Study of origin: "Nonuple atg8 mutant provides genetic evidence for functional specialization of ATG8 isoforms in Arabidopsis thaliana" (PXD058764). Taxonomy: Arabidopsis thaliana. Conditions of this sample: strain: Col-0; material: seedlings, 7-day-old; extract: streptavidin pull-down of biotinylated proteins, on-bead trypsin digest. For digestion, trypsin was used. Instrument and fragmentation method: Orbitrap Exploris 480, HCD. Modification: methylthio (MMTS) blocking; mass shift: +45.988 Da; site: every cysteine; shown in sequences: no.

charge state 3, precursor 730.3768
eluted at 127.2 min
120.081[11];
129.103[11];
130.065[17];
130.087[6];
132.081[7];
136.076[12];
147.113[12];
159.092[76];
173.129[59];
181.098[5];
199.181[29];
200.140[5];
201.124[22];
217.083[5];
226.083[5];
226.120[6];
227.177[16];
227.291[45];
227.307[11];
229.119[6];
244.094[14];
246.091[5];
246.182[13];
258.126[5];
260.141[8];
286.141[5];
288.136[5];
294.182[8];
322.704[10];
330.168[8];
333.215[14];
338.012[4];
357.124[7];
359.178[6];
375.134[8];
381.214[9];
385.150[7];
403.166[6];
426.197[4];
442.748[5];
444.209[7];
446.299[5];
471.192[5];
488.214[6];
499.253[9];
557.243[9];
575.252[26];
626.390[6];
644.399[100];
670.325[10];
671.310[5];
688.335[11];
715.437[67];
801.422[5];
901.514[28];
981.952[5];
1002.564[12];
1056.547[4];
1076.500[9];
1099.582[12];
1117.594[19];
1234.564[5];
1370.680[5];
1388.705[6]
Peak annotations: y1 = 147.113, y2 = 246.182, y3 = 333.215, y4 = 446.299, y6 = 644.399, y6++ = 322.704, y7 = 715.437, y8 = 901.514, y9 = 1002.564, y10 = 1117.594, y13 = 1388.705, b2 = 201.124, b3 = 330.168, b4 = 444.209, b5 = 575.252, b6 = 688.335, b7 = 801.422, y1-H2O = 129.103, y1-NH3 = 130.087, y6-H2O = 626.390, y8-NH3++ = 442.748, y10-H2O = 1099.582, b4-H2O = 426.197, b5-H2O = 557.243, b6-H2O = 670.325, b6-NH3 = 671.310, a2 = 173.129, int LI-CO = 199.181, int DT = 217.083, int EN-H2O = 226.083, int LI = 227.177, int ID = 229.119, int EN = 244.094, int NM = 246.091, int WA = 258.126, int TW-CO = 260.141, int IDG = 286.141, int TW = 288.136, int ENM-H2O = 357.124, int NML = 359.178, int ENM = 375.134, int DTW-H2O = 385.150, int DTW = 403.166, imm(W) = 159.092
Proposed sequence: SIENMLIDGVDTWAPTLSVK
Match probability: 0.98
Could also be: nothing close
Theoretical neutral mass: 2188.1086 Da; Error: -0.0 ppm; Bonds covered: 15 of 19; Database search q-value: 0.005; Observed mass: 2188.109 Da; Residues the ladder does not order: S1-I2, D8-V10, P15-T16